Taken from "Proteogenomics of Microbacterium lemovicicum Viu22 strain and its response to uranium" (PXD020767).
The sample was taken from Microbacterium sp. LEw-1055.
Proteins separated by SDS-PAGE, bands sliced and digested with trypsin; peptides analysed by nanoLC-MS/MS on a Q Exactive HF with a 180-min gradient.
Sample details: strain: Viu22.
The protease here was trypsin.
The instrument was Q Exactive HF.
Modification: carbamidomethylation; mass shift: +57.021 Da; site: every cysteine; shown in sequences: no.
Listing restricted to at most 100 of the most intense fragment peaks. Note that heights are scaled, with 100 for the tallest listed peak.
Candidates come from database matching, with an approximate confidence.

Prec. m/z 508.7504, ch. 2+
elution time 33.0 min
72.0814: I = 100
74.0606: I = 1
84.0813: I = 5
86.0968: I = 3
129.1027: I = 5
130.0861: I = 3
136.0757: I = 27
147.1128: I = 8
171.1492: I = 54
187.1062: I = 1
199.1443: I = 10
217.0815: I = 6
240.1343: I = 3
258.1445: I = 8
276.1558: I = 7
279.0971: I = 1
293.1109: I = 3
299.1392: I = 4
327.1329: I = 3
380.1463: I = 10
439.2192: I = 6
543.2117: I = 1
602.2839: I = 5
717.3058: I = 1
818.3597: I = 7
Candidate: VVTDYYEK
Posterior probability: 99%
Calculated mass: 1015.4862 Da | Error: +0.0 ppm | Observed mass: 1015.486 Da | Order taken from the database: none
Assigned peaks:
mz,ion
72.0814,imm(V)
171.1492,a2
136.0757,imm(Y)
380.1463,TDY internal
199.1443,b2
147.1128,y1
258.1445,y2-H2O
818.3597,y6
276.1558,y2
439.2192,y3
217.0815,TD internal
602.2839,y4
84.0813,imm(K-NH3)
129.1027,y1-H2O
299.1392,YY-CO internal
130.0861,y1-NH3
293.1109,YE internal
327.1329,YY internal
279.0971,DY internal
543.2117,TDYY internal
74.0606,imm(T)
717.3058,y5